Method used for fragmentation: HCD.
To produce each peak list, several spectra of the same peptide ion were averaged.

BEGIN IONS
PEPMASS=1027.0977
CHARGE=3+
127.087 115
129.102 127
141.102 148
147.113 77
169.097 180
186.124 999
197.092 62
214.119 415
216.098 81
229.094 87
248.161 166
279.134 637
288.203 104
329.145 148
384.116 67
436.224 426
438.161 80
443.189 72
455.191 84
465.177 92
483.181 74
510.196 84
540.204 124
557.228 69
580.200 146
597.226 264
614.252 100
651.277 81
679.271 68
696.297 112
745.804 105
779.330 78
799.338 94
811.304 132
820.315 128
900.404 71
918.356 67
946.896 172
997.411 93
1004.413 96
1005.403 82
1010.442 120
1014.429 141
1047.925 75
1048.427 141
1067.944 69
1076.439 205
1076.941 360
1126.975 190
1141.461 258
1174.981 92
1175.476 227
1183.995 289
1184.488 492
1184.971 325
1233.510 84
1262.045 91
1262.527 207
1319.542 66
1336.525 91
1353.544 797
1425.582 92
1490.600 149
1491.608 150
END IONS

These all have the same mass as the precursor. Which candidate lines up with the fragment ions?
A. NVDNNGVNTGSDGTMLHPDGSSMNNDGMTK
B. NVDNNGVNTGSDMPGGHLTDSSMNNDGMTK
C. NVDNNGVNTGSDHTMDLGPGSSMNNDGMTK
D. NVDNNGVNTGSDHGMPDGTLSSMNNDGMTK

A, i.e. NVDNNGVNTGSDGTMLHPDGSSMNNDGMTK.

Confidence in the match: 99%
What each peak is:
- a2, 186.12
- y13, 1353.54
- y23^2+ isotope, 1184.49
- y4, 436.22
- b2, 214.12
- b22-NH3^2+, 1076.94
- y23^2+ 2nd isotope, 1184.97
- y23^2+, 1184.00
- b6-NH3, 597.23
- y11, 1141.46
- y23-NH3^2+, 1175.48
- y25^2+ isotope, 1262.53
- y21^2+, 1076.44
- y22^2+, 1126.98
- y18^2+, 946.90
- y2, 248.16
- y14 isotope, 1491.61
- y14, 1490.60
- b3, 329.15
- y20^2+ isotope, 1048.43
- y1-H2O, 129.10
- b5-NH3, 540.20
- b7-NH3, 696.30
- y14^2+, 745.80
- b6, 614.25
- y19^2+, 1004.41
- y9, 997.41
- y23-H2O^2+, 1174.98
- y13-NH3, 1336.53
- y25^2+, 1262.05
- NN internal, 229.09
- y24^2+, 1233.51
- NT internal, 216.10
- y7, 779.33
- y1, 147.11
- y20^2+, 1047.93
- b4, 443.19
- b5, 557.23
- y21-NH3^2+, 1067.94
- b2-NH3, 197.09